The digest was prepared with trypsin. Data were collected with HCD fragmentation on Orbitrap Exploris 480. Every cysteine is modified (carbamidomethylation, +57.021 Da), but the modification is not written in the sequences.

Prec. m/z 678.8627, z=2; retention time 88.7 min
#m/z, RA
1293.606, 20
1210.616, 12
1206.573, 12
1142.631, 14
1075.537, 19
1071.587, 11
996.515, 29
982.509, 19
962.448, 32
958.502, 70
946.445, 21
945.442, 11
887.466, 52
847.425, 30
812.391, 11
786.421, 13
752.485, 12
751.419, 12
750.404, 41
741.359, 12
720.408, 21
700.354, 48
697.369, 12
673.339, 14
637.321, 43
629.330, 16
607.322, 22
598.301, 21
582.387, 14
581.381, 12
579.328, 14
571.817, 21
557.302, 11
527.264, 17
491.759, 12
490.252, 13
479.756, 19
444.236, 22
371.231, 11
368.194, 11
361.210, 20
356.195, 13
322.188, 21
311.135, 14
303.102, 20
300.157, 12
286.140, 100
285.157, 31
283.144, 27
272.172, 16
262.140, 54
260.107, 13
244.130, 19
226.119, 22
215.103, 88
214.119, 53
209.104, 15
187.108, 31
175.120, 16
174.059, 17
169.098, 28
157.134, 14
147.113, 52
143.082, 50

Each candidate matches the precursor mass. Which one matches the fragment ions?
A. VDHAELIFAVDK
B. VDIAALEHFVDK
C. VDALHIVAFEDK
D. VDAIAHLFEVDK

D fits best. Matched b and y ions: 9 for A, 13 for B, 11 for C and 20 for D.

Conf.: 99%
Fragment ions: y1 147.113 | a2 187.108 | AH internal 209.104 | b2 215.103 | y2-H2O 244.130 | y2 262.140 | b3 286.140 | DAI internal 300.157 | IAH internal 322.188 | y3 361.210 | y7++ 444.236 | y8++ 479.756 | y4 490.252 | HLFE internal 527.264 | y10++ 571.817 | a6 579.328 | b6 607.322 | y11++ 629.330 | y5 637.321 | b7 720.408 | y6 750.404 | y7 887.466 | y8 958.502 | b9 996.515 | y9 1071.587 | y10 1142.631 | b11 1210.616
Likely interfering peptide: AAAAAATAAASMIDFPGAHYR (3+, m/z 678.67): b2 143.082 | y1 175.120 | b3 214.119 | b4 285.157 | b5 356.195 | y6 700.354 | y7 847.425 | y8 962.448 | y9 1075.537 | y10 1206.573 | y11 1293.606